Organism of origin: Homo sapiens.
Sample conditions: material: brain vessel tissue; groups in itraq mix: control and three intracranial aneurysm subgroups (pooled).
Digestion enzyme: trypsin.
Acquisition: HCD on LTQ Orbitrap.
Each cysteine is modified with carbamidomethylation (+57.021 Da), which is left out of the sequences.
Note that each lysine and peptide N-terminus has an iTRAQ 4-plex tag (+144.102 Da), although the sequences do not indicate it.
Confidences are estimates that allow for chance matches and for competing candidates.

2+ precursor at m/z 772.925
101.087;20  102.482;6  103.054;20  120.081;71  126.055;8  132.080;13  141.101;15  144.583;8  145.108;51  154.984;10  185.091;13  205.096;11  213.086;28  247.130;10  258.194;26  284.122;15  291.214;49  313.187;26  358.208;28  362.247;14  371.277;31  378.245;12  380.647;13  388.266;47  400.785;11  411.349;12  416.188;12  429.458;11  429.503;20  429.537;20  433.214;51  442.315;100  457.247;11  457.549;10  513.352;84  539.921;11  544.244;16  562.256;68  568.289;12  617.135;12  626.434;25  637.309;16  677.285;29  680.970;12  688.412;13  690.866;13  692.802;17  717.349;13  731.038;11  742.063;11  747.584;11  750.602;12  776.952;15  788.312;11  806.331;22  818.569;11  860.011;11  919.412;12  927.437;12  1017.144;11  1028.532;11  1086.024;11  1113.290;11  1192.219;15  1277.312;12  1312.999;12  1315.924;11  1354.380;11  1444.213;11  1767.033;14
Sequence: LLAALLEDEGGSGR [secure, 99%]
Modified residues: only the fixed ones
Formula: C63[13C]3H113N18[15N]O23
Backbone bonds with an ion: 9 of 13
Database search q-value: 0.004
From protein: Talin-1 (TLN1, Q9Y490)
Taxon: Homo sapiens
Order not shown by the fragments: G10-R14
Annotation:
145.108,cleaved tag
258.194,b(1)
371.277,b(2)
416.188,y(5)-NH3
433.214,y(5)
442.315,b(3)
513.352,b(4)
544.244,y(6)-H2O
562.256,y(6)
626.434,b(5)
677.285,y(7)
788.312,y(8)-H2O
806.331,y(8)
919.412,y(9)